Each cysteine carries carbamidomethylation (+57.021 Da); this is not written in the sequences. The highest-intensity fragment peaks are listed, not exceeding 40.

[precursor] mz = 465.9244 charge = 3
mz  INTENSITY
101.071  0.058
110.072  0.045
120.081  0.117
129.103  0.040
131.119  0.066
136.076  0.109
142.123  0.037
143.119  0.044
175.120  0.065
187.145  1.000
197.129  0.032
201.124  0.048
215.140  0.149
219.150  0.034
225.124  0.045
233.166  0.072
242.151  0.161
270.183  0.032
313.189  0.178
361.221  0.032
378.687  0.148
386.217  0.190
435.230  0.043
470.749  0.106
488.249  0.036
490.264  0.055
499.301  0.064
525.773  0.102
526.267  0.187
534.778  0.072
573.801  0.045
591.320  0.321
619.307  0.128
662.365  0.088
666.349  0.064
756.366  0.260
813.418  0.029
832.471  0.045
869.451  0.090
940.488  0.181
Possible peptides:
* TILQAIHEESVR [0.99]
Modifications: none
Formula: C60H102N18O20
Theoretical neutral mass: 1394.7518 Da
Bonds covered: 9 of 11
Observed mass: 1394.751 Da
Stretches of unproven order: T1-I2, S10-V11
Identified fragments: 175.120 [y1] | 361.221 [y3] | 490.264 [y4] | 619.307 [y5] | 756.366 [y6] | 378.687 [y6++] | 869.451 [y7] | 435.230 [y7++] | 940.488 [y8] | 470.749 [y8++] | 534.778 [y9++] | 591.320 [y10++] | 215.140 [b2] | 525.773 [y9-H2O++] | 526.267 [y9-NH3++] | 197.129 [b2-H2O] | 187.145 [a2] | 242.151 [LQ internal] | 313.189 [LQA internal] | 101.071 [immonium Q] | 110.072 [immonium H]

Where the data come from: Experimental condition: organism: mouse cecal microbiota; treatment: 100% U-13C glucose labelling; medium: deoxygenated M9 medium with 0.3 g/L sodium thioglycolate; setting: anaerobic incubation. The peptides come from proteins digested with trypsin. Which instrument and fragmentation? Orbitrap Fusion Lumos and HCD.